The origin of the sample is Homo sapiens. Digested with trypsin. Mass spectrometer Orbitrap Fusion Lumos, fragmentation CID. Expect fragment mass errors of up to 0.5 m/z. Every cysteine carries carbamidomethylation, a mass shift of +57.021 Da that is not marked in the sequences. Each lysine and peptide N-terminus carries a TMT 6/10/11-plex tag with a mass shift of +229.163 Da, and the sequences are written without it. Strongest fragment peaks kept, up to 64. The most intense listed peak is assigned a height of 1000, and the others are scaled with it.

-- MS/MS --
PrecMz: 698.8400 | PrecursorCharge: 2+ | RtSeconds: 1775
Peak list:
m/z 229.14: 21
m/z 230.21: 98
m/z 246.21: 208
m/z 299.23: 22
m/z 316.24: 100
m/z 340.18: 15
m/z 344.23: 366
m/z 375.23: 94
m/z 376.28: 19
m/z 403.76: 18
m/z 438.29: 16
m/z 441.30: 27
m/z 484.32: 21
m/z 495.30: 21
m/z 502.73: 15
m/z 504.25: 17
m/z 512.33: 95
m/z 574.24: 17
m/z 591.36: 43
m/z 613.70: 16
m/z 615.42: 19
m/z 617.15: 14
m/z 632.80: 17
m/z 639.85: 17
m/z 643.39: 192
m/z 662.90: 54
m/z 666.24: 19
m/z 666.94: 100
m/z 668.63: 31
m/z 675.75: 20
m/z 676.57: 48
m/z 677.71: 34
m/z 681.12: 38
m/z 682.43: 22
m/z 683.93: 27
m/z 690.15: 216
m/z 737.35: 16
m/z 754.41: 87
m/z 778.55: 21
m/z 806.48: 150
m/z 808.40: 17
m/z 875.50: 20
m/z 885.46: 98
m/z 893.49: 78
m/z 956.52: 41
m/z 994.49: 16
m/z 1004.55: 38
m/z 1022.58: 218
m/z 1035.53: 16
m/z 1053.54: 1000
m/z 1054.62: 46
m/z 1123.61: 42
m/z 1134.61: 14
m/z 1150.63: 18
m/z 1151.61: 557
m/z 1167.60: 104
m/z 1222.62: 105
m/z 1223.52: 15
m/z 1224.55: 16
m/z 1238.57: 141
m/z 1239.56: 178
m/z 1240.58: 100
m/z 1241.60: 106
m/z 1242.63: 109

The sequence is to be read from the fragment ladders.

For precursor m/z 698.8400 and charge 2+: neutral mass 1395.665 Da.

Reading from the C-terminal end, the y series starts at water plus a proton (19.018):
y2 246.21: +227.19 = a gap, perhaps A + R, or L/I + N, or Q + V
y3 375.23: +129.02 = E
y5 591.36: +216.13 = a gap, perhaps D + T, or E + S
y6 754.41: +163.05 = Y
y7 885.46: +131.05 = M
y8 956.52: +71.06 = A
y9 1053.54: +97.02 = P
Between the last y ion and the whole peptide (MH+): 343.13 = N with the terminal +229.16

With a proton (1.007) as the starting point, the b ladder from the N-terminus reads:
b1 344.23: +343.22 = N with the terminal +229.16
b2 441.30: +97.07 = P
b3 512.33: +71.03 = A
b4 643.39: +131.06 = M
b5 806.48: +163.09 = Y
b6 893.49: +87.01 = S
b7 1022.58: +129.09 = E
b8 1151.61: +129.03 = E
b9 1222.62: +71.01 = A
From the last b ion up to MH+ less water: 156.04 = R

Assigned peptide NPAMYSEEAR, theoretical mass 1395.666 Da.

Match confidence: 0.99
Annotated peaks: y2-17 229.14 | y2 246.21 | a1 316.24 | b1 344.23 | y3 375.23 | y3 13C 376.28 | b2 441.30 | a3 484.32 | b3-17 495.30 | b3 512.33 | y5 591.36 | b4 643.39 | precursor-18(2+) 690.15 | y6 754.41 | a5 778.55 | b5 806.48 | b6-18 875.50 | y7 885.46 | b6 893.49 | y8 956.52 | b7-18 1004.55 | b7 1022.58 | y9 1053.54 | y9 13C 1054.62 | a8 1123.61 | b8 1151.61 | b9 1222.62 | b9 13C 1223.52